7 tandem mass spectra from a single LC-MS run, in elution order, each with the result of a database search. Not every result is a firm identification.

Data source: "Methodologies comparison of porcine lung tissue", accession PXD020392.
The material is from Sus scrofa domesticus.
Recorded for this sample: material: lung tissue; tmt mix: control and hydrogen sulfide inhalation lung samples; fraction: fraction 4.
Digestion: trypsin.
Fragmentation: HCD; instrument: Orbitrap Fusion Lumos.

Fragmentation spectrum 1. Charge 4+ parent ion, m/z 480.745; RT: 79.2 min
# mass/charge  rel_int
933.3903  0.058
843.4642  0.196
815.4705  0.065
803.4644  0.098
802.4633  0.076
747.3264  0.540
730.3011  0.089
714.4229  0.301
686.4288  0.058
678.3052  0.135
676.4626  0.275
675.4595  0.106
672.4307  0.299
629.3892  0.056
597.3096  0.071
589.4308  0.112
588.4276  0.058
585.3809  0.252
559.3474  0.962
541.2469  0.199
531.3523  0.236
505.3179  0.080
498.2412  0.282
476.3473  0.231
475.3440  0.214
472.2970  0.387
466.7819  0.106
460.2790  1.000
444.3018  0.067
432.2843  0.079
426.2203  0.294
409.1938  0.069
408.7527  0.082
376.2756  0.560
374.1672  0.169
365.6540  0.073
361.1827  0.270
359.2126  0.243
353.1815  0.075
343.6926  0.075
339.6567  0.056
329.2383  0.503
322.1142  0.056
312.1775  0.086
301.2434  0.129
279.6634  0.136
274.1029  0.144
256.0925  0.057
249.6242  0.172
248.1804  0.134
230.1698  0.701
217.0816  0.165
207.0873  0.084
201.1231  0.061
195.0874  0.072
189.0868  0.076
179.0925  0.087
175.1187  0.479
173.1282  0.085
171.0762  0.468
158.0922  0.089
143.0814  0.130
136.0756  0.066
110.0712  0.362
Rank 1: [TMT6plex]-VMVIVTDGES[Dehydrated]HDNHR, 90%
PTMs: a TMT 6/10/11-plex tag on the N-terminus and dehydration on S10; Chemical formula: C78[13C]4H131N24[15N]O26S; Monoisotopic mass: 1918.9522 Da; Precursor neutral mass: 1918.951 Da
What each peak is: 175.12 is y1+, 312.18 is y2+, 426.22 is y3+, 541.25 is y4+, 678.31 is y5+, 339.66 is y5++, 747.33 is y6+, 374.17 is y6++, 933.39 is y8+, 329.24 is b1+, 460.28 is b2+, 559.35 is b3+, 672.43 is b4+, 158.09 is y1-NH3+, 409.19 is y3-NH3+, 730.30 is y6-NH3+, 365.65 is y6-NH3++, 301.24 is a1+, 432.28 is a2+, 531.35 is a3+, 173.13 is internal-VT-CO, 179.09 is internal-S[Dehydrated]H-CO, 189.09 is internal-TD-CO, 201.12 is internal-VT, 207.09 is internal-S[Dehydrated]H, 217.08 is internal-TD, 256.09 is internal-GES[Dehydrated], 274.10 is internal-TDG, 322.11 is internal-S[Dehydrated]HD, 110.07 is immonium H, 230.17 is tag ion

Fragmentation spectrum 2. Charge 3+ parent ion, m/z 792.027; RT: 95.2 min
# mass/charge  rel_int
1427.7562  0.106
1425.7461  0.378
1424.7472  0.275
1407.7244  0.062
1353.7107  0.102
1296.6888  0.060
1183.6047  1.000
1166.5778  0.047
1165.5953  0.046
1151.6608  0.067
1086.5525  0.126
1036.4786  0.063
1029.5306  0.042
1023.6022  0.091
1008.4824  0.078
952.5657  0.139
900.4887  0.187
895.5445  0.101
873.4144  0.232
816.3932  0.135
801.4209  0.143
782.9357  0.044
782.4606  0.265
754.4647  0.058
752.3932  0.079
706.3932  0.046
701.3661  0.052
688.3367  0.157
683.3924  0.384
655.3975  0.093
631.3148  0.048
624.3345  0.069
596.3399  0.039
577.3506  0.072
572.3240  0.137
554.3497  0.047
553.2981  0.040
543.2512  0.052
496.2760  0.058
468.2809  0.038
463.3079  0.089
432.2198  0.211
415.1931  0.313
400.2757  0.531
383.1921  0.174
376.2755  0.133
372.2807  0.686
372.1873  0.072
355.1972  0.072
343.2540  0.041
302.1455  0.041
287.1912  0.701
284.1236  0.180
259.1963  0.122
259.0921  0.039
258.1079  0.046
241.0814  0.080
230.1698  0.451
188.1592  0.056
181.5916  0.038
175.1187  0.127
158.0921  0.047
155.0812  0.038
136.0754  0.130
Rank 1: [TMT6plex]-LGGDEDGYEEEEDENSK[TMT6plex] picked at isotope +1, 99%
PTMs: a TMT 6/10/11-plex tag on the N-terminus and a TMT 6/10/11-plex tag on K17; Chemical formula: C92[13C]8H151N21[15N]2O43; Monoisotopic mass: 2372.0545 Da; Precursor neutral mass: 2373.059 Da (M+1 peak)
What each peak is: 376.28 is y1+, 463.31 is y2+, 577.35 is y3+, 706.39 is y4+, 343.25 is b1+, 400.28 is b2+, 572.32 is b4+, 701.37 is b5+, 816.39 is b6+, 873.41 is b7+, 1036.48 is b8+, 372.28 is a2+, 1008.48 is a8+, 136.08 is immonium Y, 230.17 is tag ion

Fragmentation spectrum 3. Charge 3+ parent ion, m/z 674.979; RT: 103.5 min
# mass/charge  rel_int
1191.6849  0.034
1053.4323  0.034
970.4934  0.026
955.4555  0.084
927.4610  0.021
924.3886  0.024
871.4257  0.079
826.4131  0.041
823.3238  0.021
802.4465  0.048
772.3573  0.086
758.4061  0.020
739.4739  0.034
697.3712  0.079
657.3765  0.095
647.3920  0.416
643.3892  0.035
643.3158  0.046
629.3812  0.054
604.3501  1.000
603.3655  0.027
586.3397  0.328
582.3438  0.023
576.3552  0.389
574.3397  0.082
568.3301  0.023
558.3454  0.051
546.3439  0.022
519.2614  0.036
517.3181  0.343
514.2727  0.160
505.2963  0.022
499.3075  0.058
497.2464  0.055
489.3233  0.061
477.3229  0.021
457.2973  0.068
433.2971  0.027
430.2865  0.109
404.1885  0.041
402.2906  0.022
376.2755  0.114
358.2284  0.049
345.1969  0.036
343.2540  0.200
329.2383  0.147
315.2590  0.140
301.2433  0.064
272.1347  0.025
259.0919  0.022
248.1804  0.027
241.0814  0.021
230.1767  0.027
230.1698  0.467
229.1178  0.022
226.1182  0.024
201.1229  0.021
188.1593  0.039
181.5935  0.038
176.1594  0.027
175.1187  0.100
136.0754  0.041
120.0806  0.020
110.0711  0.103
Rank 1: [TMT6plex]-VPSS[Phospho]DEEVVEEPQNR, 60% / [TMT6plex]-VPS[Phospho]SDEEVVEEPQNR, 40%
Precursor neutral mass: 2021.915 Da
What each peak is (top candidate): 175.12 is y1+, 514.27 is y4+, 643.32 is y5+, 772.36 is y6+, 871.43 is y7+, 970.49 is y8+, 329.24 is b1+, 924.39 is b6+, 1053.43 is b7+, 272.13 is y2-NH3+, 497.25 is y4-NH3+, 582.34 is b4-H3PO4+, 697.37 is b5-H3PO4+, 826.41 is b6-H3PO4+, 955.46 is b7-H3PO4+, 301.24 is a1+, 230.17 is tag ion

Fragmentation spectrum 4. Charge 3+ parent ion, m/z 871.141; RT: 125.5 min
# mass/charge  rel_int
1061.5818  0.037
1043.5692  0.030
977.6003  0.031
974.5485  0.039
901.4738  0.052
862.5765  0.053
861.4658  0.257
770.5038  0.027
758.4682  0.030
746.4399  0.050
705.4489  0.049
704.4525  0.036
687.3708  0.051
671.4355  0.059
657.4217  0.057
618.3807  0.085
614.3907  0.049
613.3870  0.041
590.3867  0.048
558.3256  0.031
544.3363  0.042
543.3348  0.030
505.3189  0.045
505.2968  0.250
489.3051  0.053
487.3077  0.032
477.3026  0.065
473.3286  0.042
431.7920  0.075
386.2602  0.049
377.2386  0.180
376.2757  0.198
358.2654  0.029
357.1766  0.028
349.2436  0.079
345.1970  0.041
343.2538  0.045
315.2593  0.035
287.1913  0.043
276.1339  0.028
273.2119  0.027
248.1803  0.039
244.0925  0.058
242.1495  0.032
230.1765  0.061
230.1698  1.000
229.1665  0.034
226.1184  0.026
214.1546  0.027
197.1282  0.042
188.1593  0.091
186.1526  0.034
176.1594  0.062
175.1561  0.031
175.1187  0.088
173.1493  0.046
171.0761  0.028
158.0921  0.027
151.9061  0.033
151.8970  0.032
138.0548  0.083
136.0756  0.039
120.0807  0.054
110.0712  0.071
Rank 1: [TMT6plex]-FQIQDISVETEDN[Deamidated]K[TMT6plex]EK[TMT6plex], 99%
PTMs: a TMT 6/10/11-plex tag on the N-terminus, deamidation on N13, a TMT 6/10/11-plex tag on K14 and a TMT 6/10/11-plex tag on K16; Chemical formula: C106[13C]12H190N23[15N]3O39; Monoisotopic mass: 2610.3997 Da; Precursor neutral mass: 2610.401 Da
What each peak is: 376.28 is y1+, 505.32 is y2+, 862.58 is y3+, 431.79 is y3++, 977.60 is y4+, 489.31 is y4++, 377.24 is b1+, 505.30 is b2+, 618.38 is b3+, 746.44 is b4+, 861.47 is b5+, 974.55 is b6+, 1061.58 is b7+, 358.27 is y1-H2O+, 487.31 is y2-H2O+, 1043.57 is b7-H2O+, 349.24 is a1+, 477.30 is a2+, 590.39 is a3+, 357.18 is internal-IQD, 120.08 is immonium F, 230.17 is tag ion

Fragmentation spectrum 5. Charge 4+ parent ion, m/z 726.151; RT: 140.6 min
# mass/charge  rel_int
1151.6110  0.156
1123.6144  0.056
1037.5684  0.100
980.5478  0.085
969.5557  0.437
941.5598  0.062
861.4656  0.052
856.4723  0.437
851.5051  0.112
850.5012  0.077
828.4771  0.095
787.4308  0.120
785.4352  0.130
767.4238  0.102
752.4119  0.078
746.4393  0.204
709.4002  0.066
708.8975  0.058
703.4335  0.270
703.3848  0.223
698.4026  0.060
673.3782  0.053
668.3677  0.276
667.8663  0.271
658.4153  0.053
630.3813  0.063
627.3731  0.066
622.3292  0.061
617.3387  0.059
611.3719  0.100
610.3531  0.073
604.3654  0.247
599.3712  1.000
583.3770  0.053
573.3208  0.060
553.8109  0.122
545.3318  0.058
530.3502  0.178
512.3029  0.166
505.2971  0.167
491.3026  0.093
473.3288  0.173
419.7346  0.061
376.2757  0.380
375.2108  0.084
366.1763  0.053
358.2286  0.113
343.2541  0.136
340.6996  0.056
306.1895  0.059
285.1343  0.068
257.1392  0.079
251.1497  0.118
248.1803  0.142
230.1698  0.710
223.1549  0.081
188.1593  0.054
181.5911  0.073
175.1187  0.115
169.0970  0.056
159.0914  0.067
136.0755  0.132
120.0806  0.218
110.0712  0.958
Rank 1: [TMT6plex]-GPQVSSALHLDAPAFAGGLHFS[Dehydrated]GPK[TMT6plex], 90%
PTMs: a TMT 6/10/11-plex tag on the N-terminus, dehydration on S22 and a TMT 6/10/11-plex tag on K25; Chemical formula: C128[13C]8H207N33[15N]2O35; Monoisotopic mass: 2900.5703 Da; Precursor neutral mass: 2900.575 Da
What each peak is: 376.28 is y1+, 473.33 is y2+, 530.35 is y3+, 599.37 is y4+, 746.44 is y5+, 512.30 is b3+, 611.37 is b4+, 698.40 is b5+, 785.44 is b6+, 856.47 is b7+, 969.56 is b8+, 553.81 is b9++, 610.35 is b10++, 667.87 is b11++, 703.38 is b12++, 787.43 is b14++, 767.42 is b6-H2O+, 583.38 is a4+, 828.48 is a7+, 941.56 is a8+, 169.10 is internal-AP, 223.15 is internal-LH-CO, 251.15 is internal-LH, 257.14 is internal-HF-CO, 285.13 is internal-HF, 366.18 is internal-HLD, 110.07 is immonium H, 120.08 is immonium F, 230.17 is tag ion, 668.37 is b11++ isotope

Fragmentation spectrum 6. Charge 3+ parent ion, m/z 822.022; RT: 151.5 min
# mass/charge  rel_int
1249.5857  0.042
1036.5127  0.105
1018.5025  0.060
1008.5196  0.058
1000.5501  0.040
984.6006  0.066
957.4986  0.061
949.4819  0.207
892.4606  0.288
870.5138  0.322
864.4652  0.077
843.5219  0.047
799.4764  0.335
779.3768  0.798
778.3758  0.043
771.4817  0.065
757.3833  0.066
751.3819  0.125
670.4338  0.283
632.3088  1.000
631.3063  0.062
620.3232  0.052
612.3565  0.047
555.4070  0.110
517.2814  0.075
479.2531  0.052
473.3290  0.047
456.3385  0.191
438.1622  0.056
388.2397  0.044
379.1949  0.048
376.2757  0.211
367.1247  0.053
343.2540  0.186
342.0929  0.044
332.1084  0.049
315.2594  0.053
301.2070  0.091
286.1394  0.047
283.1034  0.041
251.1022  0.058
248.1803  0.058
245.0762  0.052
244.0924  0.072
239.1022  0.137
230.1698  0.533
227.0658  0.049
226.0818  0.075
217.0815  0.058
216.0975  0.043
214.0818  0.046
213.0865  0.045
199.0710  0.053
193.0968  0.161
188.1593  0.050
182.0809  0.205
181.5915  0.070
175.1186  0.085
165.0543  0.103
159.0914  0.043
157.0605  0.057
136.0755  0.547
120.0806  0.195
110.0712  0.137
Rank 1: [TMT6plex]-ASEDFLGSSSGYSSEDDYVGY, 99%
PTMs: a TMT 6/10/11-plex tag on the N-terminus; Chemical formula: C104[13C]4H151N22[15N]O43; Monoisotopic mass: 2463.0441 Da; Organism: Sus scrofa; Precursor neutral mass: 2463.044 Da
What each peak is: 182.08 is y1+, 239.10 is y2+, 301.21 is b1+, 388.24 is b2+, 517.28 is b3+, 632.31 is b4+, 779.38 is b5+, 892.46 is b6+, 949.48 is b7+, 1036.51 is b8+, 1018.50 is b8-H2O+, 1249.59 is b11-H2O+, 751.38 is a5+, 864.47 is a6+, 1008.52 is a8+, 199.07 is internal-SE-H2O, 217.08 is internal-SE, 227.07 is internal-ED-H2O, 245.08 is internal-ED, 251.10 is internal-YS, 332.11 is internal-SED, 120.08 is immonium F, 136.08 is immonium Y, 230.17 is tag ion

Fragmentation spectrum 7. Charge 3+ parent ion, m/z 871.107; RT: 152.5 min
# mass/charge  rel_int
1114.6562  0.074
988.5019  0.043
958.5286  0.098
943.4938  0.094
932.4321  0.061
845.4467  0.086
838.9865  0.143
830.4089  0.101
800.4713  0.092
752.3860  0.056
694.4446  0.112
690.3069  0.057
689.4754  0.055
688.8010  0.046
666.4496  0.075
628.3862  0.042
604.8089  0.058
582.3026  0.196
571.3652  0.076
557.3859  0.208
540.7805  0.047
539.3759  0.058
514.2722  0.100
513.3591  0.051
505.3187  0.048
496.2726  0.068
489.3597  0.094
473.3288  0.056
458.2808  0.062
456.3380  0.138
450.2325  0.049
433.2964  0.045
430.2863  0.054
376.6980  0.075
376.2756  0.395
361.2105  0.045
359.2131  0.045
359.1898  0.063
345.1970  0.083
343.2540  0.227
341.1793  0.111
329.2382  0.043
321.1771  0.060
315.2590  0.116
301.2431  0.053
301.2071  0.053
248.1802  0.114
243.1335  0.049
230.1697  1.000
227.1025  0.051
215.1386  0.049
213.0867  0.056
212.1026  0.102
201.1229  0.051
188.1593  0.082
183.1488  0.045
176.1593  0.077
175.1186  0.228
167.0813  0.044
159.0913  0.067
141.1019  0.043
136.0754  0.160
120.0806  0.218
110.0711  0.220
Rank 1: [TMT6plex]-EHQGAFLSNDLFFEAQMLQR picked at isotope +1, 50% / anything else, 50%
Precursor neutral mass: 2610.299 Da (M+1 peak)
What each peak is: 175.12 is y1+, 359.21 is b1+, 496.27 is b2+, 341.18 is b4++, 752.39 is b5+, 376.70 is b5++, 450.23 is b6++, 110.07 is immonium H, 120.08 is immonium F, 230.17 is tag ion